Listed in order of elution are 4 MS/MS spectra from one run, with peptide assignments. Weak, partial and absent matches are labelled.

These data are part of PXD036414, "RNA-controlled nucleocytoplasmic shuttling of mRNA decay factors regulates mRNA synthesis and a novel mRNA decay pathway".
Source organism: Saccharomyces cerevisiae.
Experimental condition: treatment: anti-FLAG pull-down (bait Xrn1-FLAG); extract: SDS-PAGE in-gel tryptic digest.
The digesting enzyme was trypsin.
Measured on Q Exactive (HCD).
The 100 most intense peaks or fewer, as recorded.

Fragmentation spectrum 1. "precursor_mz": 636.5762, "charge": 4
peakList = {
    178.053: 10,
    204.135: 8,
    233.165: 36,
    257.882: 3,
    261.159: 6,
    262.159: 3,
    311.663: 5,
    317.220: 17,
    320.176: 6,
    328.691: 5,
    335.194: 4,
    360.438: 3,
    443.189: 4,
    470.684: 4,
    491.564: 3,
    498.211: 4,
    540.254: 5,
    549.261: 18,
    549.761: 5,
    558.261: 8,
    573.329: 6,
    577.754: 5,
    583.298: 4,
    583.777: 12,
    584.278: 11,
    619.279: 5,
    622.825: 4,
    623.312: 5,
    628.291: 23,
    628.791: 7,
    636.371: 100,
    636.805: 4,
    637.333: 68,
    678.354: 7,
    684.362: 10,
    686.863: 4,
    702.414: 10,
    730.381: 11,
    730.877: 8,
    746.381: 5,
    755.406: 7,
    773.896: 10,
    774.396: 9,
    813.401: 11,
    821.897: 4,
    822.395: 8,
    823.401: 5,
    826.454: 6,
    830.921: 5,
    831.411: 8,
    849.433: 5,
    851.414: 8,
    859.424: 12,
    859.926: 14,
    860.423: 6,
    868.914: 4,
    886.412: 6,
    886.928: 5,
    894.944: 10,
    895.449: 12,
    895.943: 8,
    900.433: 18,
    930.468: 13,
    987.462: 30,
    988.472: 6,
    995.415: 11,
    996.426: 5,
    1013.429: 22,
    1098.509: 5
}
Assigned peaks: y2 +GK = 204.14, y3 +L = 317.22, y7 = 702.41, y11++ = 622.83, y12++ +Q = 686.86, y13++ +S = 730.38, y14++ +S = 773.90, y15++ +N = 830.92, y16++ +G = 859.42, y17++ +A = 894.94, y18++ +A = 930.47, b6 = 684.36, b7 +A = 755.41, b8 +A = 826.45, y12-NH3++ = 678.35, y15-NH3++ = 822.40, internal DQQA = 443.19, y13++ isotope = 730.88, y14++ isotope = 774.40, y16++ isotope = 859.93, y16++ 2nd isotope = 860.42, y17++ isotope = 895.45, y17++ 2nd isotope = 895.94
Rank 1: LKDQQAAAGNSSQDNK[+57.0215]QANTVLGK [speculative, 25%] or LKDQQAAAGNSSQD[+57.0215]NKQANTVLGK [speculative, 15%]
Localization is not certain.

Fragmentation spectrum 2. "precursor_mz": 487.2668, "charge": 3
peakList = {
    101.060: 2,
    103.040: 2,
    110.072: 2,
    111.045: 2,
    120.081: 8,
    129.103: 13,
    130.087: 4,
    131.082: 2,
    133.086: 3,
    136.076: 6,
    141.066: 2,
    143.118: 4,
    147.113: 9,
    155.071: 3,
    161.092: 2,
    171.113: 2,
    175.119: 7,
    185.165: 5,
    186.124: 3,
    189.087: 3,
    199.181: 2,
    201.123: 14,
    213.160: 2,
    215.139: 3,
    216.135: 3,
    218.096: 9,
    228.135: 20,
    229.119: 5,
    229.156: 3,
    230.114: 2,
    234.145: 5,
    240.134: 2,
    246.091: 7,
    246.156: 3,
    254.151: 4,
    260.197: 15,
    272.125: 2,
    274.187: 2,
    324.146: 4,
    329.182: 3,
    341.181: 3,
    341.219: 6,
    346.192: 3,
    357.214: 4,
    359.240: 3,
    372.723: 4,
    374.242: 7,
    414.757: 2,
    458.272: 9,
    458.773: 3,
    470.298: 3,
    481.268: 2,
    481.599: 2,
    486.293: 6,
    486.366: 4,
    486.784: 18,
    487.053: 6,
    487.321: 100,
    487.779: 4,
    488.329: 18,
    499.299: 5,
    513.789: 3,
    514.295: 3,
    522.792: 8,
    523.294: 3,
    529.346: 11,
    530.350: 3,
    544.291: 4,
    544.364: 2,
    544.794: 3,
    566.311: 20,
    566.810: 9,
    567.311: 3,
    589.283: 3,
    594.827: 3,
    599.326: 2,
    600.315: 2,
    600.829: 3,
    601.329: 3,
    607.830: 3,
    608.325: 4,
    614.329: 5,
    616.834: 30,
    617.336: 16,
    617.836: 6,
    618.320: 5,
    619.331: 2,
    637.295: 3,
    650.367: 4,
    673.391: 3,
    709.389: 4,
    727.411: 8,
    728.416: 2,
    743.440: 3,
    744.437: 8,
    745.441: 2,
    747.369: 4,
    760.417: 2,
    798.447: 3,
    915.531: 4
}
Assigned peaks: y1 +R = 175.12, y2 +A = 246.16, y3 +I = 359.24, y5 +GL = 529.35, y7++ +NK[+57.0215] = 414.76, y8 +S = 915.53, y8++ = 458.27, y9++ +E = 522.79, y10++ +S = 566.31, y11++ +T = 616.83, b3 +GGI = 228.14, b4 +T = 329.18, b12++ = 607.83, y9-H2O++ = 513.79, y11-NH3++ = 608.33, precursor-H2O+++ = 481.27, y8++ isotope = 458.77, precursor-H2O+++ isotope = 481.60, y9-H2O++ isotope = 514.30, y9++ isotope = 523.29, y5 isotope = 530.35, y10++ isotope = 566.81, y10++ 2nd isotope = 567.31, y11++ isotope = 617.34, y11++ 2nd isotope = 617.84
Rank 1: GGITSESNK[+57.0215]GLIAR [fair, 75%]

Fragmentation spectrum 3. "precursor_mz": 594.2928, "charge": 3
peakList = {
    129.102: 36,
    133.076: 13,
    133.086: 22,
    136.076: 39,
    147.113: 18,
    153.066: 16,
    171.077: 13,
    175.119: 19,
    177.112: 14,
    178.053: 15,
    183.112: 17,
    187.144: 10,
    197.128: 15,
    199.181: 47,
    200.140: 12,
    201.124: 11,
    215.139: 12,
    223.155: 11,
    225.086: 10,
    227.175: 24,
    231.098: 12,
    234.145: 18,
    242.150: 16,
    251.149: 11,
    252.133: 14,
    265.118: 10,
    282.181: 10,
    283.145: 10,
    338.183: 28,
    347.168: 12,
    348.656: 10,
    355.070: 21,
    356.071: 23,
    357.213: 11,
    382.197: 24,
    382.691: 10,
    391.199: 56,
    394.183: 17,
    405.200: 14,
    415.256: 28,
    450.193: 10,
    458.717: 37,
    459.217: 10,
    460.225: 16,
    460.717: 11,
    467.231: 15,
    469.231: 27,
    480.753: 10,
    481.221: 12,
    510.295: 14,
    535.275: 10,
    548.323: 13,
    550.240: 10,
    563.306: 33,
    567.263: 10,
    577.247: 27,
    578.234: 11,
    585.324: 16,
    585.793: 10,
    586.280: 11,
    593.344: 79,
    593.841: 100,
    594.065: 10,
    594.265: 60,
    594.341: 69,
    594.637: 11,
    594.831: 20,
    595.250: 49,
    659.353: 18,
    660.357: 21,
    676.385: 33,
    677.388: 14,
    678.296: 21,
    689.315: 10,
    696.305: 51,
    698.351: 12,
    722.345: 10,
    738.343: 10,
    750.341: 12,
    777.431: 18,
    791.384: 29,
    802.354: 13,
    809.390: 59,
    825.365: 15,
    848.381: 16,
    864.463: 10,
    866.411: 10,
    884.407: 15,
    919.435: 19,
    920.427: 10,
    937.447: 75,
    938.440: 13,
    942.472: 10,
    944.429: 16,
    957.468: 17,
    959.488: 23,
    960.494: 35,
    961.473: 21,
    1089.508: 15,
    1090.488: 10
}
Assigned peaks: y1 +K = 147.11, y2 +S = 234.15, y5 +SEI = 563.31, y6 +L = 676.39, y7 +T = 777.43, y8 +S = 864.46, b3 +KLD = 357.21, b7 = 802.35, y1-H2O = 129.10, y6-NH3 = 659.35, y9-H2O = 960.49, y9-NH3 = 961.47, y9-H2O++ = 480.75, b8-NH3++ = 450.19, y6-NH3 isotope = 660.36, y6 isotope = 677.39
Rank 1: KLDDSENNSTLSEISK isolated at M+1 [good, 90%]

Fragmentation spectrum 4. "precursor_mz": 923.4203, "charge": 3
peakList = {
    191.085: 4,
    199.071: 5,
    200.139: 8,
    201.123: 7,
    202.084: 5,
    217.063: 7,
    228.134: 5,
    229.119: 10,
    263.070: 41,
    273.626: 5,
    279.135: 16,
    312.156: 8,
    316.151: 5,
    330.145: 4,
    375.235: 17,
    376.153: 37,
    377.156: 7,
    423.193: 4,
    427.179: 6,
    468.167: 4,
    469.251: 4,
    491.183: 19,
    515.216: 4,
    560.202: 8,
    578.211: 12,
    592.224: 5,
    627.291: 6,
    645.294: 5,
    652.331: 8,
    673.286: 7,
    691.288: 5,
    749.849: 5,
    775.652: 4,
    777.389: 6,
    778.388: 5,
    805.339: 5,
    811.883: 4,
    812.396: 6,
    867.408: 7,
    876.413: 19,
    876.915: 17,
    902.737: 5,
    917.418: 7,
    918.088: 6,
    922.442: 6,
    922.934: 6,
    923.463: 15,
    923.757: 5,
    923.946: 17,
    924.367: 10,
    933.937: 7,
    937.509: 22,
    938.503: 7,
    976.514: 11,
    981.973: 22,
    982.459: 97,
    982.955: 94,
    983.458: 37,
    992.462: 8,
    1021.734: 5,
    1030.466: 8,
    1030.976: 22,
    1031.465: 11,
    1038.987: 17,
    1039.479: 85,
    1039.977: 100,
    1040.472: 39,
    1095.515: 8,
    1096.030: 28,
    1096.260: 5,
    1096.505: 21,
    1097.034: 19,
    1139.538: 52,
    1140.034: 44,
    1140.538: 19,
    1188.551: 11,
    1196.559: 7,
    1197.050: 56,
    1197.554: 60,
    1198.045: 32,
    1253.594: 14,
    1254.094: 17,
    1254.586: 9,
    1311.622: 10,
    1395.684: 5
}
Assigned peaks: y3 +SIR = 375.24, y13++ = 811.88, y14++ +E = 876.41, y15++ +D = 933.94, y16++ +P = 982.46, y17++ +N = 1039.48, y18++ +I = 1096.03, y19++ +S = 1139.54, y20++ +D = 1197.05, y21++ +L = 1253.59, b2 +M[+15.9949]D = 263.07, b3 +L = 376.15, b4 +D = 491.18, b5 +S = 578.21, b6 +I = 691.29, b7 +N = 805.34, y14-H2O++ = 867.41, y17-H2O++ = 1030.47, y17-NH3++ = 1030.98, y20-NH3++ = 1188.55, b2-CH4SO = 199.07, b3-CH4SO = 312.16, b5-H2O = 560.20, b6-H2O = 673.29, precursor-H2O+++ = 917.42, internal IN-CO = 200.14, internal SI = 201.12, internal IN = 228.13, internal DL = 229.12, internal LDS = 316.15, b3 isotope = 377.16, y14++ isotope = 876.92, y16++ isotope = 982.96, y16++ 2nd isotope = 983.46, y17++ isotope = 1039.98, y17++ 2nd isotope = 1040.47, y19++ isotope = 1140.03, y19++ 2nd isotope = 1140.54, y20++ isotope = 1197.55, y21++ isotope = 1254.09, y21++ 2nd isotope = 1254.59
Rank 1: M[+15.9949]DLDSINPDETEEEFQNRVN[+0.9840]SIR [tentative, 45%] or M[+15.9949]DLDSINPDETEEEFQN[+0.9840]RVNSIR [speculative, 25%] or M[+15.9949]DLDSINPDETEEEFQ[+0.9840]NRVNSIR [speculative, 15%]
Localization is not certain.